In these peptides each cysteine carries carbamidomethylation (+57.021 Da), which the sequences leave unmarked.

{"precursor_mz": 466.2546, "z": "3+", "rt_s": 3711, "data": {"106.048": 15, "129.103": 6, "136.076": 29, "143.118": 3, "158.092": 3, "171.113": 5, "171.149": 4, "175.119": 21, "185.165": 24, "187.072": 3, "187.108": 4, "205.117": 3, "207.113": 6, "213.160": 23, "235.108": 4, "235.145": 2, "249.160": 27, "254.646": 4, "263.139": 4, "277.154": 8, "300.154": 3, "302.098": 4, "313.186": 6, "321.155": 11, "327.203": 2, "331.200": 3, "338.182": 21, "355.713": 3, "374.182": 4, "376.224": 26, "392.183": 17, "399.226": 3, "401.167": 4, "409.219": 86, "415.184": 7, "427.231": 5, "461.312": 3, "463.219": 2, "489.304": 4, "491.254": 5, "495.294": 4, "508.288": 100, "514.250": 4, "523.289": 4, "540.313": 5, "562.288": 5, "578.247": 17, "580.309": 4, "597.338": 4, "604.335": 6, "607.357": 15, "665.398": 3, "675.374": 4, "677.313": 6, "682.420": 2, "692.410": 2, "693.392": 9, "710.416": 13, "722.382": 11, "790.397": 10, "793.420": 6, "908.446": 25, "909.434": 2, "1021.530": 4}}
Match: IVYIDADVVAYR, probability 0.99
Matched intensity: 78% | Cleavages seen: 10 of 11 | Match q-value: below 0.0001 | Protein: glycogenin glucosyltransferase (SMACR_06637, A0A8S8ZK61) | Location: 103-114
Annotated peaks: 175.119 = y1, 338.182 = y2, 409.219 = y3, 508.288 = y4, 254.646 = y4++, 607.357 = y5, 722.382 = y6, 793.420 = y7, 908.446 = y8, 1021.530 = y9, 213.160 = b2, 376.224 = b3, 489.304 = b4, 604.335 = b5, 675.374 = b6, 790.397 = b7, 158.092 = y1-NH3, 321.155 = y2-NH3, 185.165 = a2, 461.312 = a4, 143.118 = int(VA-CO), 171.113 = int(VA), 187.072 = int(DA), 207.113 = int(AY-CO), 235.108 = int(AY), 235.145 = int(VY-CO), 249.160 = int(YI-CO), 263.139 = int(VY), 277.154 = int(YI), 300.154 = int(IDA), 302.098 = int(DAD), 392.183 = int(YID), 401.167 = int(DADV), 415.184 = int(IDAD), 463.219 = int(YIDA), 136.076 = imm. Y

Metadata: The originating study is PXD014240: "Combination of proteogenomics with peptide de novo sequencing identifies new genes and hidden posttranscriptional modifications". The sample was taken from Sordaria macrospora. Recorded for this sample: strain: R19027 (wild type); genotype: wild type; genome: PRJNA391581; material: mycelium; time: 7 days; medium: BMM liquid medium; method: trypsin digestion, pH 8. Proteins were proteolysed with trypsin.